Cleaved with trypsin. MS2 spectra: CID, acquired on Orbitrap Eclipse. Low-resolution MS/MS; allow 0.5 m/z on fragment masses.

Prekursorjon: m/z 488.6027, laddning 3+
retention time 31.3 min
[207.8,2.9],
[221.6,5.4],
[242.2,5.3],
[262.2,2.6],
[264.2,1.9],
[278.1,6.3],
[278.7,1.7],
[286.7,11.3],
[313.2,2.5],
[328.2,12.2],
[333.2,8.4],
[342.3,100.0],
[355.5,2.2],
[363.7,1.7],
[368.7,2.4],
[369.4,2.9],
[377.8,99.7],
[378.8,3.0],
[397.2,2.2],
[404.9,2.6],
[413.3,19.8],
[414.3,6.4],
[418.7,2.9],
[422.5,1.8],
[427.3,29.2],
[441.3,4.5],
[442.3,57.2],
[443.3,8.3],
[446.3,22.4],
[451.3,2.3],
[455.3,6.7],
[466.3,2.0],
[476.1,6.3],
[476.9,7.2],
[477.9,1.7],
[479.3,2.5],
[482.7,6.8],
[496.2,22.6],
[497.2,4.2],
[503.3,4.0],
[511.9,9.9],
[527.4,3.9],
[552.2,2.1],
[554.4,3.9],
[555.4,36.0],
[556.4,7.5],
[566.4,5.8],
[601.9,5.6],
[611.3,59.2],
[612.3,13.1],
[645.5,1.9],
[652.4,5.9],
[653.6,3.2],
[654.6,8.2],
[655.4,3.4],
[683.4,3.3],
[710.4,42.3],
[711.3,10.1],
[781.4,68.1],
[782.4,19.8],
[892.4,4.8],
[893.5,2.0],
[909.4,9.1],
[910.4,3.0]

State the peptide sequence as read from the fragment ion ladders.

The precursor ion at m/z 488.6027 carries charge 3+, so its neutral mass is 1462.786 Da.

y ions read from the C-terminal end; the starting point is water plus a proton (19.018):
y2 262.2: +243.2 = a gap that could be D + Q, or E + N, or G + W, or R + S
y3 333.2: +71.0 = A
y4 496.2: +163.0 = Y
y5 611.3: +115.1 = D
y6 710.4: +99.1 = V
y7 781.4: +71.0 = A
y8 909.4: +128.0 = Q
Taking the last y ion from MH+ leaves 554.4 = a gap that could be H + L/I, or S + Y, after taking off the terminal +304.21

Beginning at a proton (1.007), read the b ions from the N-terminus:
b1 442.3: +441.3 = H with the terminal +304.21
b2 555.4: +113.1 = L/I
b3 683.4: +128.0 = Q

Together the steps give (+304.21)-HLQAVDYA(243.2 Da), with each open stretch written as its mass. Any L could be I.

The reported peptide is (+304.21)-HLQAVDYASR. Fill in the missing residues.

243.2 = SR (calculated 243.133)
Whole peptide: calculated 1462.785 Da, measured 1462.786.

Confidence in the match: 99%
Ion assignments: 221.6 -> b1++; 262.2 -> y2+; 333.2 -> y3+; 342.3 -> b3++; 377.8 -> b4++; 427.3 -> b5++; 442.3 -> b1+; 443.3 -> b1+ M+1; 446.3 -> y8-H2O++; 455.3 -> y8++; 479.3 -> y4-NH3+; 496.2 -> y4+; 497.2 -> y4+ M+1; 511.9 -> y9++; 527.4 -> a2+; 555.4 -> b2+; 556.4 -> b2+ M+1; 566.4 -> b7++; 601.9 -> b8++; 611.3 -> y5+; 612.3 -> y5+ M+1; 683.4 -> b3+; 710.4 -> y6+; 711.3 -> y6+ M+1; 781.4 -> y7+; 782.4 -> y7+ M+1; 892.4 -> y8-NH3+; 893.5 -> y8-NH3+ M+1; 909.4 -> y8+; 910.4 -> y8+ M+1